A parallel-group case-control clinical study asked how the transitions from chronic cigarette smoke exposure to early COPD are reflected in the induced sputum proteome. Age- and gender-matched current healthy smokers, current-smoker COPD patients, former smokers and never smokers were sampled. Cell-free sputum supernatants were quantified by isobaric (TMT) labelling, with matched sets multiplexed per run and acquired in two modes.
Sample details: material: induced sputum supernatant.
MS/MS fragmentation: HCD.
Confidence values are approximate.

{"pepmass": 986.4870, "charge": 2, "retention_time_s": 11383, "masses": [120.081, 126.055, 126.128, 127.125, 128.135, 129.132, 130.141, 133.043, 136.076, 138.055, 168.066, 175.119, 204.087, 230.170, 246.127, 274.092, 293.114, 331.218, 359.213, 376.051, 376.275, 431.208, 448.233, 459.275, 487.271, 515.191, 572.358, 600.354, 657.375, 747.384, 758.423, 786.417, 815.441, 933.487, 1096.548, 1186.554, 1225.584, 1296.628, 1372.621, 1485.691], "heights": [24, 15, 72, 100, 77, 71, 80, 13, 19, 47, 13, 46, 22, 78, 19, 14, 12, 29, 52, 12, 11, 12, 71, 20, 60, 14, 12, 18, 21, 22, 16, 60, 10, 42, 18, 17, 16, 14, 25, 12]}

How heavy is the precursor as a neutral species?
1970.959 Da, the result of (m/z minus 1.00728) times 2.

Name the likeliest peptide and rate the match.
* TKEQLGEFYEALDC[Carbamidomethyl]LR (90%)

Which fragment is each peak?
m/z 120.08: F immonium
m/z 133.04: C(cam) immonium
m/z 136.08: Y immonium
m/z 175.12: y1
m/z 431.21: y3-NH3
m/z 448.23: y3
m/z 747.38: y6
m/z 1096.55: b9
m/z 1186.55: y9
m/z 1225.58: b10
m/z 1296.63: b11
m/z 1372.62: y11
m/z 1485.69: y12

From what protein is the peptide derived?
Alpha-1-acid glycoprotein 1 (ORM1, P02763), residues 152 to 167.

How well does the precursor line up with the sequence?
Theoretical m/z 986.4777; mass error +9.5 ppm.

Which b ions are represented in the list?
b9, b10 and b11.

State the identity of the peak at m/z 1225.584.
The peak at m/z 1225.584 is assigned to b10, which represents the first 10 residues (TKEQLGEFYE), charge 1+.